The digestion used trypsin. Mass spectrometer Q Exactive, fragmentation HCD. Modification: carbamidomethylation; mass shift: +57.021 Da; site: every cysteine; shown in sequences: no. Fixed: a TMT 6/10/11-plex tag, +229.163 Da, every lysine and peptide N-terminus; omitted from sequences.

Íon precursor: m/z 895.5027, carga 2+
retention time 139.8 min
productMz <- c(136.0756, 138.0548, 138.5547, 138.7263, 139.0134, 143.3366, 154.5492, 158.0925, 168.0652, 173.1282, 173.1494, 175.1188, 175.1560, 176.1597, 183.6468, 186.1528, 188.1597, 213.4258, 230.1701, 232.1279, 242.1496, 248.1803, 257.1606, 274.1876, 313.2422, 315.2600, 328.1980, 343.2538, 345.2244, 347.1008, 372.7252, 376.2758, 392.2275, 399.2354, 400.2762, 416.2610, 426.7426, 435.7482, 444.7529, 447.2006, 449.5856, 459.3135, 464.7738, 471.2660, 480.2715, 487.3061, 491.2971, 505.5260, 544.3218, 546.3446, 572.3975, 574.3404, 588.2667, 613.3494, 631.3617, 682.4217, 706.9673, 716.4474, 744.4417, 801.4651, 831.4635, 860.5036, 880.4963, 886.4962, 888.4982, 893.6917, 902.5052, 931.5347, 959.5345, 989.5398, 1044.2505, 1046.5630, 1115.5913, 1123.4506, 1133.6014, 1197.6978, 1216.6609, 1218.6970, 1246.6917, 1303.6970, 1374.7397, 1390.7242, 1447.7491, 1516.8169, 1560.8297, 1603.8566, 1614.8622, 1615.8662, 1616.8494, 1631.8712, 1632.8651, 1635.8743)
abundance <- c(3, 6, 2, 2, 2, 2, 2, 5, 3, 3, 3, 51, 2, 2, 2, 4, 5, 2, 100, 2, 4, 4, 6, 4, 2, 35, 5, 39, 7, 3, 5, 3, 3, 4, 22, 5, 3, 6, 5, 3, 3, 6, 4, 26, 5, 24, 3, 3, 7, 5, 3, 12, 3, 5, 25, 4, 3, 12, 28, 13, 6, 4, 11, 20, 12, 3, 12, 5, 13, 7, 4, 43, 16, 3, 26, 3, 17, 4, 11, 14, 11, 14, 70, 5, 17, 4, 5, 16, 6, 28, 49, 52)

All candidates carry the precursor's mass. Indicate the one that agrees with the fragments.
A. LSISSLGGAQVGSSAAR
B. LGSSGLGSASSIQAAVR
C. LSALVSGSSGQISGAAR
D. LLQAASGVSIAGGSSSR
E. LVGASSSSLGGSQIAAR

Option B. Ion types: b and y; matched: 4 for A, 26 for B, 6 for C, 4 for D and 10 for E.

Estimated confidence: 99%
Peak labels: y1 = 175.12 | y2 = 274.19 | y3 = 345.22 | y4 = 416.26 | y5 = 544.32 | y8 = 831.46 | y9 = 902.51 | y10 = 989.54 | y13 = 1216.66 | y14 = 1303.70 | y15 = 1390.72 | y16 = 1447.75 | b1 = 343.25 | b2 = 400.28 | b3 = 487.31 | b4 = 574.34 | b5 = 631.36 | b6 = 744.44 | b7 = 801.47 | b8 = 888.50 | b9 = 959.53 | b10 = 1046.56 | b11 = 1133.60 | b12 = 1246.69 | b13 = 1374.74 | b15 = 1516.82 | y1-NH3 = 158.09 | y2-NH3 = 257.16 | y3-NH3 = 328.20 | y4-NH3 = 399.24 | b5-H2O = 613.35 | b11-H2O = 1115.59 | a1 = 315.26 | a3 = 459.31 | a4 = 546.34 | a6 = 716.45 | a8 = 860.50 | a9 = 931.53 | parent-H2O^2+ = 886.50 | int. IQ = 242.15 | whole tag = 230.17